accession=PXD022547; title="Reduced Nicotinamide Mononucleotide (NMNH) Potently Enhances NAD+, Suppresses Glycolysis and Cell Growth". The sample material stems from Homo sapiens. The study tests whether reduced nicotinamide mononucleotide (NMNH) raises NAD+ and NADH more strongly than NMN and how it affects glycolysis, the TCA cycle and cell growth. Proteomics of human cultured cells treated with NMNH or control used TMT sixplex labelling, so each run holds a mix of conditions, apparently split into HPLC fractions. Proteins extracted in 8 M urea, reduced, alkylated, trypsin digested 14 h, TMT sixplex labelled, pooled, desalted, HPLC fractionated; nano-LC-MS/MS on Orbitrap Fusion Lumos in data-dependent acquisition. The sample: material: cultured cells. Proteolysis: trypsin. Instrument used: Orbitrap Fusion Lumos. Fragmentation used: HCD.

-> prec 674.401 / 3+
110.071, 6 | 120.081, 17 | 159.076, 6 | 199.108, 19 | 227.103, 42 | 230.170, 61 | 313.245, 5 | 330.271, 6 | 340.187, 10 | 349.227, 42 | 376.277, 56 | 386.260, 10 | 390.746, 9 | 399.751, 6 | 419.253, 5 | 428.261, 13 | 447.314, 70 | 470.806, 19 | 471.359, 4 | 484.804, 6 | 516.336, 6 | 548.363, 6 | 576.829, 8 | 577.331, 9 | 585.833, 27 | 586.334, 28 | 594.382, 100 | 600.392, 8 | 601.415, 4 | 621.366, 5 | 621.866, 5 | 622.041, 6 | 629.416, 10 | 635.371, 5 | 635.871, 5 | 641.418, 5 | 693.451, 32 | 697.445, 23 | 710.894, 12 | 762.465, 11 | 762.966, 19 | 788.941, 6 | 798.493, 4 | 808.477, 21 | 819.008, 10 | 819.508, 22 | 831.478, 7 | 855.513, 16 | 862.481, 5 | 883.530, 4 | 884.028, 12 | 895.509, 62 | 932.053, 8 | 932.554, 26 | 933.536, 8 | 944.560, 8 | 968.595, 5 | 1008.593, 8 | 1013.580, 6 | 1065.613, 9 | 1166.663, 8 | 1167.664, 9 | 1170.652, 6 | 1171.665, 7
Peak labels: 376.277 [y1 +K(+229.16)] | 447.314 [y2 +A] | 594.382 [y3 +F] | 693.451 [y4 +V] | 808.477 [y5 +D] | 895.509 [y6 +S] | 1008.593 [y7 +I] | 1065.613 [y8 +G] | 1166.663 [y9 +T] | 762.465 [y10^2+ +K(+229.16)] | 819.008 [y11^2+ +L] | 883.530 [y12^2+ +E] | 932.053 [y13^2+ +P] | 159.076 [b2 +SA] | 855.513 [b6] | 428.261 [b6^2+] | 1013.580 [b8 +TG] | 419.253 [b6-H2O^2+] | 199.108 [PE-CO internal] | 227.103 [PE internal] | 340.187 [PEL internal] | 516.336 [K(+229.16)TG internal] | 600.392 [ELK(+229.16) internal] | 629.416 [LK(+229.16)TG internal] | 697.445 [PELK(+229.16) internal] | 798.493 [PELK(+229.16)T internal] | 120.081 [Imm-F] | 230.170 [whole tag] | 762.966 [y10^2+ M+1] | 1167.664 [y9 M+1]
Potential peptides:
1. SAPELK(+229.16)TGISDVFAK(+229.16) 0.90
PTMs: a TMT 6/10/11-plex tag on K6 and a TMT 6/10/11-plex tag on K15
Calculated mass: 2020.1610 Da
Residues whose order the peaks leave open: S1-A2